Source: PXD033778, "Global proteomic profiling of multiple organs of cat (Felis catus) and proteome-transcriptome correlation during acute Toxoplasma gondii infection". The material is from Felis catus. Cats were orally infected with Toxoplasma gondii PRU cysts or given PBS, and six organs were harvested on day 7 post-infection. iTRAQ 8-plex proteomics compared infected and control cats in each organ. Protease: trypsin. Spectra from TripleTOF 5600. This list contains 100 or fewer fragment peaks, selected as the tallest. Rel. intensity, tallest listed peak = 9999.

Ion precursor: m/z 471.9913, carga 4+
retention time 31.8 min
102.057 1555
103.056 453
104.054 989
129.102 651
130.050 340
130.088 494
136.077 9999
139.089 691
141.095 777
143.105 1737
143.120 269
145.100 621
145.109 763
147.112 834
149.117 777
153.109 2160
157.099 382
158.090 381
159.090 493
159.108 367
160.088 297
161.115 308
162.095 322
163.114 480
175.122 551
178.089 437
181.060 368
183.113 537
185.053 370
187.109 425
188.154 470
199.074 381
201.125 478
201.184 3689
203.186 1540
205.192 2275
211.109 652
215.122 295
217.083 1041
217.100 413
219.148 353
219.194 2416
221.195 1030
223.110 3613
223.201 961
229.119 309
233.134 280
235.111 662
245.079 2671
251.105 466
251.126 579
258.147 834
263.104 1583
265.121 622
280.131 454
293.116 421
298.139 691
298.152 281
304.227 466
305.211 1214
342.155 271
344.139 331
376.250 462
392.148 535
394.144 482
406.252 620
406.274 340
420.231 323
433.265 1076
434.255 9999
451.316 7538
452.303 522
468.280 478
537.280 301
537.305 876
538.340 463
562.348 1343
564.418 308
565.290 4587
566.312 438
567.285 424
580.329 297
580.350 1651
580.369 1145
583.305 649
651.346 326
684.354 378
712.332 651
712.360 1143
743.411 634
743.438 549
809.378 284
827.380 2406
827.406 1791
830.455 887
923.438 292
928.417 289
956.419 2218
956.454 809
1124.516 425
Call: [+304.2054]-EMFDEVSYEK[+304.2054]
Posterior probability: 0.99
Mods: an iTRAQ 8-plex tag on the N-terminus and an iTRAQ 8-plex tag on K10; Elemental formula: C70[13C]14H129N17[15N]2O27S; Calculated mass: 1883.9436 Da; Error: -4.0 ppm; Bond coverage: 9 of 9; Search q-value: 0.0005; Protein match: Aminopeptidase (ERAP1, A0ABI7WVQ6); Stretches of unproven order: none
Ion assignments:
136.08 imm Y
434.26 b(1)
451.32 y(1)
565.29 b(2)
827.38 b(4)
956.42 b(5)
263.10 internal FD
562.35 y(2)-H2O
305.21 cleaved tag
580.37 y(2)
712.36 b(3)
104.05 imm M
830.46 y(4)
537.31 a(2)
743.41 y(3)
406.25 a(1)
394.14 internal MFD
1124.52 b(7)-H2O
684.35 a(3)
229.12 internal EV
809.38 b(4)-H2O